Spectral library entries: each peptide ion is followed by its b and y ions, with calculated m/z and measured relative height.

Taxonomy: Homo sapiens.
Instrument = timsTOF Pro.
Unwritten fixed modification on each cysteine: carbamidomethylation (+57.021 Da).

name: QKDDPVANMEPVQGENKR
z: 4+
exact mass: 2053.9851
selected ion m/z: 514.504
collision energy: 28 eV
372.188;57 <b_3> | 377.690;78 <b_7^2> | 415.728;86 <y_7^2> | 464.254;77 <y_8^2> | 487.215;50 <b_4> | 546.299;26 <y_4> | 584.267;44 <b_5> | 603.321;100 <y_5> |
651.317;70 <y_11^2> | 683.336;20 <b_6> | 686.836;79 <y_12^2> | 731.379;59 <y_6> | 927.501;31 <y_8> | 1056.543;30 <y_9>

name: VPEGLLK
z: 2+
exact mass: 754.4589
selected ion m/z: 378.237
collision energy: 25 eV
260.197;56 <y_2> | 326.171;69 <b_3> | 373.281;75 <y_3> | 559.345;100 <y_5> | 656.398;8 <y_6>

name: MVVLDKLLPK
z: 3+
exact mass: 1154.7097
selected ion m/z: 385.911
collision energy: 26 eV
244.166;69 <y_2> | 357.250;59 <y_3> | 463.308;100 <y_8^2> | 470.334;45 <y_4> | 598.429;43 <y_5> | 713.456;32 <y_6> | 826.540;18 <y_7>

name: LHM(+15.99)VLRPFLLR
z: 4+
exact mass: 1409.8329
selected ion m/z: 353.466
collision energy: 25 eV
251.150;100 <b_2> | 288.203;50 <y_2> | 401.287;88 <y_3> | 507.335;49 <y_8^2> | 645.408;63 <y_5>

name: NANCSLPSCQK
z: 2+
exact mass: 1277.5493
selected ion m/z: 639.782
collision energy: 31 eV
275.171;64 <y_2> | 300.130;62 <b_3> | 435.202;56 <y_3> | 460.161;68 <b_4> | 522.234;38 <y_4> | 547.193;40 <b_5> | 619.287;100 <y_5> | 660.277;67 <b_6> |
732.371;46 <y_6> | 819.403;27 <y_7> | 979.434;33 <y_8> | 1093.476;40 <y_9>

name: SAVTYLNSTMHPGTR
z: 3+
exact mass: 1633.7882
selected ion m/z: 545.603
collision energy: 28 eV
258.145;40 <b_3> | 276.167;43 <y_2> | 284.154;100 <y_5^2> | 333.188;93 <y_3> | 349.674;77 <y_6^2> | 359.193;36 <b_4> | 430.241;99 <y_4> | 443.714;70 <y_8^2> |
500.735;90 <y_9^2> | 522.256;50 <b_5> | 557.277;74 <y_10^2> | 567.300;59 <y_5> | 638.809;66 <y_11^2> | 680.322;77 <b_13^2> | 689.333;55 <y_12^2> | 698.340;21 <y_6> |
738.867;55 <y_13^2> | 799.388;28 <y_7> | 886.420;56 <y_8> | 1000.463;49 <y_9> | 1113.547;55 <y_10> | 1547.764;7 <y_14>

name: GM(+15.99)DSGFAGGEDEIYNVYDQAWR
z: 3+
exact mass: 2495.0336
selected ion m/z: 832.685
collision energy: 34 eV
361.198;92 <y_2> | 407.123;37 <b_4> | 419.696;23 <y_6^2> | 560.294;55 <y_4> | 607.783;100 <y_9^2> | 611.213;75 <b_6> | 675.321;78 <y_5> | 682.250;74 <b_7> |
739.272;82 <b_8> | 796.293;59 <b_9> | 838.384;75 <y_6> | 925.336;54 <b_10> | 937.453;27 <y_7> | 1045.466;40 <y_18^2> | 1051.496;30 <y_8> | 1169.405;58 <b_12> |
1214.559;51 <y_9> | 1282.489;37 <b_13>

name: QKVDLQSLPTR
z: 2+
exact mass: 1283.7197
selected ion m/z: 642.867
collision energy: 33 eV
257.161;19 <b_2> | 356.229;33 <b_3> | 373.219;46 <y_3> | 486.303;29 <y_4> | 573.336;49 <y_5> | 701.394;38 <y_6> | 814.478;33 <y_7> | 929.505;100 <y_8> |
1028.573;51 <y_9> | 1156.668;25 <y_10>

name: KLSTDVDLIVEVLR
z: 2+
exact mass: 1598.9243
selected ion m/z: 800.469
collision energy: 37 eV
288.203;88 <y_2> | 329.218;100 <b_3> | 387.271;76 <y_3> | 430.266;99 <b_4> | 516.314;76 <y_4> | 545.293;64 <b_5> | 615.382;57 <y_5> | 728.466;96 <y_6> |
759.388;84 <b_7> | 841.551;53 <y_7> | 872.472;50 <b_8> | 956.578;13 <y_8> | 985.556;53 <b_9> | 1055.646;33 <y_9> | 1358.753;43 <y_12> | 1471.837;63 <y_13>